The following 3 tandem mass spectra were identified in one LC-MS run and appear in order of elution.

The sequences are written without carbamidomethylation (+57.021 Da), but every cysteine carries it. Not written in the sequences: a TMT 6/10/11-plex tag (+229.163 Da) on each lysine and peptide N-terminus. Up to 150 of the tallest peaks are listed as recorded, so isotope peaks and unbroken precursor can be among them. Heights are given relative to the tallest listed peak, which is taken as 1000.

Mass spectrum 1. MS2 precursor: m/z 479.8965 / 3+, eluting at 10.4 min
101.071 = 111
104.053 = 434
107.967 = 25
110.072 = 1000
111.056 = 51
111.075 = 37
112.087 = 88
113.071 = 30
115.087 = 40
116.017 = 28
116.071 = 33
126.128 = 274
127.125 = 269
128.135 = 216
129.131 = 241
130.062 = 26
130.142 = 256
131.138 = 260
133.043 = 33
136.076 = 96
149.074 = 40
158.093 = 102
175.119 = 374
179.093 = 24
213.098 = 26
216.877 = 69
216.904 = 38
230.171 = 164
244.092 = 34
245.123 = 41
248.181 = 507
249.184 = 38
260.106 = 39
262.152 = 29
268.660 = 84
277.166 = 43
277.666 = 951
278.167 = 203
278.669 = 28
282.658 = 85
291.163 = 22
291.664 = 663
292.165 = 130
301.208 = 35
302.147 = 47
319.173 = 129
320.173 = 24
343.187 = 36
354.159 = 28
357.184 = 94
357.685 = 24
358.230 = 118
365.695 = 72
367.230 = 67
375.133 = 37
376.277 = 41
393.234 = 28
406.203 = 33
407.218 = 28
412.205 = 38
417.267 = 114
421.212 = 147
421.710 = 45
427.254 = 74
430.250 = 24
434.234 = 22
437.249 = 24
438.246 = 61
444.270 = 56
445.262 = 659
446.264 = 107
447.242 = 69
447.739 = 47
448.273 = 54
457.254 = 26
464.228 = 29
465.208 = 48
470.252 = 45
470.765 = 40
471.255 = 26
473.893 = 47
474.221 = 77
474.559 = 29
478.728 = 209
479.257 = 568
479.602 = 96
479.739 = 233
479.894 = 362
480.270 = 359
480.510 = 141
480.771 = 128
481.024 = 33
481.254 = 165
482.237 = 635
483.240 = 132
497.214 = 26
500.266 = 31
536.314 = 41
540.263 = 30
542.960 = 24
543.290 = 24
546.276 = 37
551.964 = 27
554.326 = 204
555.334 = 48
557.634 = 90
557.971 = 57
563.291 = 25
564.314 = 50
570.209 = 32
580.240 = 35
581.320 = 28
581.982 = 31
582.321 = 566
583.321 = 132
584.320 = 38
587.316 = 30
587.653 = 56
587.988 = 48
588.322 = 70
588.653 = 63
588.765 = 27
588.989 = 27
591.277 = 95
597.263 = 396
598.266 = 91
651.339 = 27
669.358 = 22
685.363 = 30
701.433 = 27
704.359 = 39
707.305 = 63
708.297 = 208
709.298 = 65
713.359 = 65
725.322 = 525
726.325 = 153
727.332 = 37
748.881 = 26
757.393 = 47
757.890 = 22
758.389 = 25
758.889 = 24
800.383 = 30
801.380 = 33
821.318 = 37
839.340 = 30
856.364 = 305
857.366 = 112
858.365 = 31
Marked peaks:
- y(1), 175.119
- y(2), 262.152
- y(3), 319.173
- y(4), 482.237
- y(5), 597.263
- y(6), 725.322
- y(7), 856.364
- y(8)^2+, 497.214
- b(1), 301.208
- b(2), 358.230
- b(3), 445.262
- b(4), 582.321
- b(4)^2+, 291.664
- b(5), 713.359
- b(5)^2+, 357.184
- b(6)^2+, 421.212
- b(9)^2+, 588.765
- y(1)-NH3, 158.093
- y(2)-NH3, 245.123
- y(3)-NH3, 302.147
- y(4)-H2O, 464.228
- y(4)-NH3, 465.208
- y(5)-NH3, 580.240
- y(6)-H2O, 707.305
- y(6)-NH3, 708.297
- y(6)-H2O^2+, 354.159
- y(7)-NH3, 839.340
- b(3)-H2O, 427.254
- b(4)-H2O, 564.314
- b(4)-H2O^2+, 282.658
- b(6)-H2O^2+, 412.205
- a(3), 417.267
- a(4), 554.326
- a(5), 685.363
- precursor-H2O^3+, 473.893
- precursor-NH3^3+, 474.221
- precursor^3+, 479.894
- int. QD, 244.092
- int. MQ, 260.106
- int. MQD, 375.133
- imm(Q), 101.071
- imm(M), 104.053
- imm(H), 110.072
- imm(R-NH3), 112.087
- imm(Y), 136.076
- tag ion, 230.171
- tag reporter, 126.128
- tag reporter, 127.125
- tag reporter, 128.135
- tag reporter, 129.131
- tag reporter, 130.142
- tag reporter, 131.138
- imm(H) 13C, 111.075
- b(4)^2+ 13C, 292.165
- y(3) 13C, 320.173
- b(5)^2+ 13C, 357.685
- b(6)^2+ 13C, 421.710
- b(3) 13C, 446.264
- precursor-NH3^3+ 13C, 474.559
- y(4) 13C, 483.240
- a(4) 13C, 555.334
- b(4) 13C, 583.321
- b(4) 13C2, 584.320
- y(5) 13C, 598.266
- y(6)-NH3 13C, 709.298
- y(6) 13C, 726.325
- y(6) 13C2, 727.332
- y(7) 13C, 857.366
- y(7) 13C2, 858.365
Best match: AGSHMQDYGSR
P(correct): 99%

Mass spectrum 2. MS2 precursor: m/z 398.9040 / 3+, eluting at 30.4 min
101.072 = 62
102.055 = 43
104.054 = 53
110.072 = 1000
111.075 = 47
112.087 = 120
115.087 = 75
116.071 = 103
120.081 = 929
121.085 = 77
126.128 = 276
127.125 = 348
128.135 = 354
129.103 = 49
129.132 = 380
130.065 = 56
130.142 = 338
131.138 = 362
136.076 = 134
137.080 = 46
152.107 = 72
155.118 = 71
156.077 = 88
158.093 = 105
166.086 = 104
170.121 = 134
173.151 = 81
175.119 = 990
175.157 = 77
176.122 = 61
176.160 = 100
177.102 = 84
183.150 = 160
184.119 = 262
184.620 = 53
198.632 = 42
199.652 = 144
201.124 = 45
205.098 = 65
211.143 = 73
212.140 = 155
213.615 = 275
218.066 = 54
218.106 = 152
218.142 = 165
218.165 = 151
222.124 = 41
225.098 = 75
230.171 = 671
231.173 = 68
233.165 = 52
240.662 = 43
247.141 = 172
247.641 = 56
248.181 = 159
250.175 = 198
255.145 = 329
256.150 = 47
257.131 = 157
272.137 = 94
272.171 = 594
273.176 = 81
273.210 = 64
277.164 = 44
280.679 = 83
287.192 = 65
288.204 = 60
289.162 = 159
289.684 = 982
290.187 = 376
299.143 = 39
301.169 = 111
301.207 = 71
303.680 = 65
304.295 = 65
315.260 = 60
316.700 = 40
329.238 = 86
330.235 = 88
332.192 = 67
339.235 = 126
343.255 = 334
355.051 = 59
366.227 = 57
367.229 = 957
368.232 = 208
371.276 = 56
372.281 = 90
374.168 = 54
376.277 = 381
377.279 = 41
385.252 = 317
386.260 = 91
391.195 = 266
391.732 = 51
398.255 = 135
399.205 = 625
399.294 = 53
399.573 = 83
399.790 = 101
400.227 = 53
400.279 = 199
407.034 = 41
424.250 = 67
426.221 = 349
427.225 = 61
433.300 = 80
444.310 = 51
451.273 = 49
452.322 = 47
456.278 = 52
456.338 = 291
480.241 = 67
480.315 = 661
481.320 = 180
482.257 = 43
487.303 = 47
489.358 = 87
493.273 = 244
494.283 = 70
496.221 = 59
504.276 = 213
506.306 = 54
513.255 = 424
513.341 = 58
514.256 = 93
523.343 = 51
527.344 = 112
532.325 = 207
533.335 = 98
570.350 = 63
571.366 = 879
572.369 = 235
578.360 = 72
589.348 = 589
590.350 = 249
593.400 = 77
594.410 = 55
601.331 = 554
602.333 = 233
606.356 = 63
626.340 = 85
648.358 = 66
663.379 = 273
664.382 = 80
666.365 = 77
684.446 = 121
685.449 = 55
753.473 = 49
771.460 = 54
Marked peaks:
- y(1), 175.119
- y(2), 272.171
- y(3), 385.252
- y(4), 532.325
- y(5), 589.348
- y(7), 771.460
- b(1), 367.229
- b(1)^2+, 184.119
- b(2), 424.250
- b(3), 493.273
- b(3)^2+, 247.141
- b(4), 606.356
- b(4)^2+, 303.680
- b(5), 663.379
- b(5)^2+, 332.192
- y(1)-NH3, 158.093
- y(2)-NH3, 255.145
- a(1), 339.235
- a(4), 578.360
- imm(H), 110.072
- imm(R-NH3), 112.087
- imm(F), 120.081
- tag ion, 230.171
- tag reporter, 126.128
- tag reporter, 127.125
- tag reporter, 128.135
- tag reporter, 129.132
- tag reporter, 130.142
- tag reporter, 131.138
- imm(H) 13C, 111.075
- imm(F) 13C, 121.085
- y(1) 13C, 176.122
- b(1)^2+ 13C, 184.620
- tag ion 13C, 231.173
- b(3)^2+ 13C, 247.641
- y(2)-NH3 13C, 256.150
- y(2) 13C, 273.176
- b(1) 13C, 368.232
- y(5) 13C, 590.350
- b(5) 13C, 664.382
Best match: HGS(-18.01)LGFLPR
P(correct): 90%

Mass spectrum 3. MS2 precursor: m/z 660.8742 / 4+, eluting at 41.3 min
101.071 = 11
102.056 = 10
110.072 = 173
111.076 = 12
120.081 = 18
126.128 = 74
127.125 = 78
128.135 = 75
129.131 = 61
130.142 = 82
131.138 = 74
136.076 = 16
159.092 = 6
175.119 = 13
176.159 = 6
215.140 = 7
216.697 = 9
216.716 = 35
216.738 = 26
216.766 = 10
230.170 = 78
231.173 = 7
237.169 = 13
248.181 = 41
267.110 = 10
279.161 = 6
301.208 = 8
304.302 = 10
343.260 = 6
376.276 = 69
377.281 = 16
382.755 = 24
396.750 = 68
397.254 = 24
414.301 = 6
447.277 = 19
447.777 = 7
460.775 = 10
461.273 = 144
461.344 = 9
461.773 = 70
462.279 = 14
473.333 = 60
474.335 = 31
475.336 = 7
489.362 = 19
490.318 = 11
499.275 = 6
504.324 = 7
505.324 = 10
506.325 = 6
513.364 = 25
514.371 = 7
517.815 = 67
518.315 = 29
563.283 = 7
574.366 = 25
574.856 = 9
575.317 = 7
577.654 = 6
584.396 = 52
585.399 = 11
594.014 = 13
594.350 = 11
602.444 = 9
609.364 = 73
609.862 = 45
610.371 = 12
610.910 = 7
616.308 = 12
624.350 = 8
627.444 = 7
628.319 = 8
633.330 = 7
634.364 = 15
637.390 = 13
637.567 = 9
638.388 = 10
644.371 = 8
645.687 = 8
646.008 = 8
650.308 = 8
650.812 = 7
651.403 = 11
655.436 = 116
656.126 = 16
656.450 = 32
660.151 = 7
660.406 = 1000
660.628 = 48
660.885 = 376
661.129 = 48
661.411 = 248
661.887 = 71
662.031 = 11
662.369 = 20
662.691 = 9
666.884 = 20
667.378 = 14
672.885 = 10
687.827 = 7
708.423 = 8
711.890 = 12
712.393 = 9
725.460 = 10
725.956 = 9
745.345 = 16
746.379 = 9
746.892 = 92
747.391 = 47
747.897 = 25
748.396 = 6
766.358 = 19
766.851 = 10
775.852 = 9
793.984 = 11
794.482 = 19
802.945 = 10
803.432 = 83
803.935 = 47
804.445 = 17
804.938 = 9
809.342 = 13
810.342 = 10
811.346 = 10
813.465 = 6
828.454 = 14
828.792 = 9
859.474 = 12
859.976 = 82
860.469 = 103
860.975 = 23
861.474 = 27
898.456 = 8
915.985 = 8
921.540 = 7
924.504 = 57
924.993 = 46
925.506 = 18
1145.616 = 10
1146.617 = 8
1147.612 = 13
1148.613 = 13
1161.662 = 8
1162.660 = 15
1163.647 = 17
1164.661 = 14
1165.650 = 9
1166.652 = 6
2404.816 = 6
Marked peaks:
- y(1), 376.276
- y(2), 505.324
- y(3), 634.364
- y(5), 860.469
- y(6)^2+, 609.364
- y(7)^2+, 666.884
- y(8)^2+, 746.892
- y(9)^2+, 803.432
- y(10)^2+, 859.976
- y(11)^2+, 924.504
- b(1), 301.208
- b(2), 414.301
- b(3), 513.364
- b(4), 584.396
- b(5), 655.436
- b(6)^2+, 396.750
- b(7), 921.540
- b(7)^2+, 461.273
- b(8)^2+, 517.815
- b(9)^2+, 574.366
- b(11)^2+, 711.890
- b(12)^3+, 594.014
- y(4)-NH3, 746.379
- y(11)-NH3^2+, 915.985
- a(5), 627.444
- precursor-H2O^4+, 656.126
- precursor^4+, 660.628
- int. HE, 267.110
- int. CDK, 633.330
- imm(E), 102.056
- imm(H), 110.072
- tag ion, 230.170
- tag reporter, 126.128
- tag reporter, 127.125
- tag reporter, 128.135
- tag reporter, 129.131
- tag reporter, 130.142
- tag reporter, 131.138
- imm(H) 13C, 111.076
- tag ion 13C, 231.173
- y(1) 13C, 377.281
- b(6)^2+ 13C, 397.254
- b(7)^2+ 13C, 461.773
- b(7)^2+ 13C2, 462.279
- y(2) 13C, 506.325
- b(3) 13C, 514.371
- b(8)^2+ 13C, 518.315
- b(4) 13C, 585.399
- b(12)^3+ 13C, 594.350
- y(6)^2+ 13C, 609.862
- b(11)^2+ 13C, 712.393
- y(8)^2+ 13C, 747.391
- y(8)^2+ 13C2, 747.897
- y(8)^2+ 13C3, 748.396
- y(9)^2+ 13C, 803.935
- y(5) 13C, 861.474
Best match: ALVAAHELLCDKPEEEK at M+1
P(correct): 99%

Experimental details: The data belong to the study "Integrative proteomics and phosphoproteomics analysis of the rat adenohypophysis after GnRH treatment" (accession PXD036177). Sample species: Rattus norvegicus. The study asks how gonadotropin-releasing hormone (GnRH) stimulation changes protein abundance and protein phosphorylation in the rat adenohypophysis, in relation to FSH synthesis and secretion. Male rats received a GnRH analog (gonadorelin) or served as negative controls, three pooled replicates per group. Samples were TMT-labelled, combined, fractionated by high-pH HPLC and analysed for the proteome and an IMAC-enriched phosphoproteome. Experimental condition: material: adenohypophysis; multiplexed conditions: negative control and GnRH (gonadorelin) treated. Proteolytic enzyme: trypsin. Setup: Q Exactive HF, HCD.